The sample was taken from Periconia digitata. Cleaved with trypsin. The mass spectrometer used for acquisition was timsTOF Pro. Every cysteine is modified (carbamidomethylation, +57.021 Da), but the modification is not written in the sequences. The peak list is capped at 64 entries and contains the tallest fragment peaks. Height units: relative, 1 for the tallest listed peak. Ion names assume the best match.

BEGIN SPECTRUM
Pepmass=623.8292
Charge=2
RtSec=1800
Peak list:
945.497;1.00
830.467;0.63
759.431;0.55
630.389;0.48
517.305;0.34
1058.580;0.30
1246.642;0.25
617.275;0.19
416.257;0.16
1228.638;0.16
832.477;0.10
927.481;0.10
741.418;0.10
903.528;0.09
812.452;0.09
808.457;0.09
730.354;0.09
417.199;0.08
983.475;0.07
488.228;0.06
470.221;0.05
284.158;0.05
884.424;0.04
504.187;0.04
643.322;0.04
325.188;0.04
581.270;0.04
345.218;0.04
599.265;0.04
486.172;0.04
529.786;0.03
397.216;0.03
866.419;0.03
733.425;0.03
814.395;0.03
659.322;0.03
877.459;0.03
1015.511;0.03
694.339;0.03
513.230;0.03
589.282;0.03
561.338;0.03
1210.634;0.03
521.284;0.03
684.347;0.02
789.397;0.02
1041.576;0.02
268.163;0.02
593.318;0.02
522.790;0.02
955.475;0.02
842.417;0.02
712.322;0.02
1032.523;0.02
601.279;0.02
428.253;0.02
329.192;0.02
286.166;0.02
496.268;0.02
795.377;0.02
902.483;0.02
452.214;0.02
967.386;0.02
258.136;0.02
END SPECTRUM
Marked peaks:
y3 +IGR: 345.22
y4 +A: 416.26
y5 +T: 517.31
y6 +L: 630.39
y7 +E: 759.43
y8 +A: 830.47
y9 +D: 945.50
y10 +L: 1058.58
y10++: 529.79
b4: 417.20
b5 +A: 488.23
b6 +E: 617.28
b7 +L: 730.35
b10 +TAI: 1015.51
y7-H2O: 741.42
y8-H2O: 812.45
y9-H2O: 927.48
y10-NH3++: 521.28
b3-H2O: 284.16
b5-H2O: 470.22
b6-H2O: 599.27
b9-H2O: 884.42
a6: 589.28
Putative peptide: STLDAELTAIGR, probability 99%
PTMs: none
Molecular formula: C52H91N15O20
Monoisotopic mass: 1245.6565 Da
Cleavages seen: 9 of 11
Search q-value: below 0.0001
Source protein: V-type proton ATPase subunit a (PDIGIT_LOCUS3810, A0A9W4U7K6)
Protein positions: 299-310
Precursor neutral mass: 1245.644 Da
Residues whose order the peaks leave open: S1-T2, G11-R12